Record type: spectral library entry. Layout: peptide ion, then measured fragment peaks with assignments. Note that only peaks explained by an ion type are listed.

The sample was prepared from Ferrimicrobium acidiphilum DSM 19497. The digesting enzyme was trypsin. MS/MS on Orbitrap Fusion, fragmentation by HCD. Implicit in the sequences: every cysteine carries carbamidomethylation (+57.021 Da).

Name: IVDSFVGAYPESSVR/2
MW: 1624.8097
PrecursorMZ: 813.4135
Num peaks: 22
175.118 3 y1
185.164 8 a2
213.160 6 b2
256.129 8 internal SSV-18
274.140 5 internal SSV
328.187 5 b3
332.123 5 internal DSF-18
350.136 4 internal DSF
397.209 5 b4-18
415.219 6 b4
449.204 6 internal VDSF
544.279 7 b5-18
562.289 11 b5
661.360 5 b6
674.349 39 y6
837.411 27 y7
908.453 16 y8
965.470 100 y9
1064.538 54 y10
1211.611 12 y11
1298.637 9 y12
1413.663 22 y13
P(correct): 0.99